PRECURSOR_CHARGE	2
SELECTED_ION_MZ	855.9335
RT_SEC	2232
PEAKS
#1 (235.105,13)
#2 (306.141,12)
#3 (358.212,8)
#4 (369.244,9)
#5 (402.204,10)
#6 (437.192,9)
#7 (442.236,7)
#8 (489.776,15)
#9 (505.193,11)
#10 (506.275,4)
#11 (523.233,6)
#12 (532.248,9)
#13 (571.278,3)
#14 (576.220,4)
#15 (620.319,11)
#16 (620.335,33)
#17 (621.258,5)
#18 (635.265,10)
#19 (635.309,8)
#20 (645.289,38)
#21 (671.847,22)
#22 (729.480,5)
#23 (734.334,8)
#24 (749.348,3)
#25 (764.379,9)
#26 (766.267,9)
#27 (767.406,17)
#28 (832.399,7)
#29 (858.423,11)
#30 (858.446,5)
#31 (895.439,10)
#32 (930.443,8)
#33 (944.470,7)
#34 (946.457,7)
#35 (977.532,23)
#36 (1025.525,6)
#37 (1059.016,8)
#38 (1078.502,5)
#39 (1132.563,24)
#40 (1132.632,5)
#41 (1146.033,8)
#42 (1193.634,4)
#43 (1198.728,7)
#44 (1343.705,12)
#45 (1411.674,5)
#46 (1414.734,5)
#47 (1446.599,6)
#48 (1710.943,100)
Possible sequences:
- YAAEDLAPLFPNHPR [good]
Calculated monoisotopic mass: 1709.8526 Da
Error: -0.1 ppm
Intensity explained: 24%
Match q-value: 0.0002
From protein: Triphosphate tunnel metalloenzyme family protein (CCNA_03637, A0A0H3CDM4)
Protein positions: 422-436
Species: Caulobacter vibrioides
Neutral mass: 1709.852 Da
Order not fixed by the main ion series: Y1-A2, E4-A7, P8-L9, P11-R15
Explained peaks: y5 620.319, y6 767.406, y8 977.532, b2 235.105, b3 306.141, b7 734.334, b9 944.470, b6-H2O 645.289, internal PLF 358.212

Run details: Origin (species): Caulobacter vibrioides NA1000. Cleaved with trypsin. Spectra from timsTOF Pro.